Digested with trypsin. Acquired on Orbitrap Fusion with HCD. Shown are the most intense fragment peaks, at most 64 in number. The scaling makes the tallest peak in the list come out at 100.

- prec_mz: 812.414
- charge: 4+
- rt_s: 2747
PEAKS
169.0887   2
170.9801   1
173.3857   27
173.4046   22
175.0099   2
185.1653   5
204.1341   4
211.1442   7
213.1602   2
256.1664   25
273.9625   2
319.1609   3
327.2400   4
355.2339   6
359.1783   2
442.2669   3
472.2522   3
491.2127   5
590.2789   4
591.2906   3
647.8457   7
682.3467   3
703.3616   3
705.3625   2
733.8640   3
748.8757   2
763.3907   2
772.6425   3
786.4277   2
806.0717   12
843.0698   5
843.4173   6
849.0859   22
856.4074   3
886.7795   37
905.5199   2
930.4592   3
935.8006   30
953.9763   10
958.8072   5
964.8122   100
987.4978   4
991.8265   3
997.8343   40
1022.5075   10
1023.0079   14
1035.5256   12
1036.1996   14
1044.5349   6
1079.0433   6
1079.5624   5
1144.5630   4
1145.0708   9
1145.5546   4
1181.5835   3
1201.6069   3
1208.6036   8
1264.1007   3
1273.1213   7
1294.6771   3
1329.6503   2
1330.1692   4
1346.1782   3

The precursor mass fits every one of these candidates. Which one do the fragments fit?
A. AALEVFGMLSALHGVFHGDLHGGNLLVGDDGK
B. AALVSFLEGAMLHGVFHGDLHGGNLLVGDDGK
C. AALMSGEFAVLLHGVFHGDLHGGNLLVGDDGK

Option B, AALVSFLEGAMLHGVFHGDLHGGNLLVGDDGK.

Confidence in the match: 99%
Assigned peaks:
* 185.17 = LV-CO internal
* 204.13 = y2
* 213.16 = LV internal
* 256.17 = b3
* 319.16 = y3
* 327.24 = a4
* 355.23 = b4
* 442.27 = b5
* 491.21 = y5
* 590.28 = y6
* 591.29 = y12(2+)
* 647.85 = y13(2+)
* 703.36 = y7
* 705.36 = y14(2+)
* 733.86 = y15(2+)
* 763.39 = y22(3+)
* 806.07 = y24(3+)
* 849.09 = y25(3+)
* 886.78 = y26(3+)
* 935.80 = y27(3+)
* 953.98 = y19(2+)
* 964.81 = y28(3+)
* 987.50 = y10
* 997.83 = y29(3+)
* 1022.51 = y20(2+)
* 1023.01 = y20(2+)+i
* 1035.53 = y30(3+)
* 1044.53 = y11
* 1079.04 = y21(2+)
* 1144.56 = y22(2+)
* 1145.07 = y22(2+)+i
* 1181.58 = y12
* 1208.60 = y24(2+)
* 1264.10 = y25-H2O(2+)
* 1273.12 = y25(2+)
* 1294.68 = y13
* 1329.65 = y26(2+)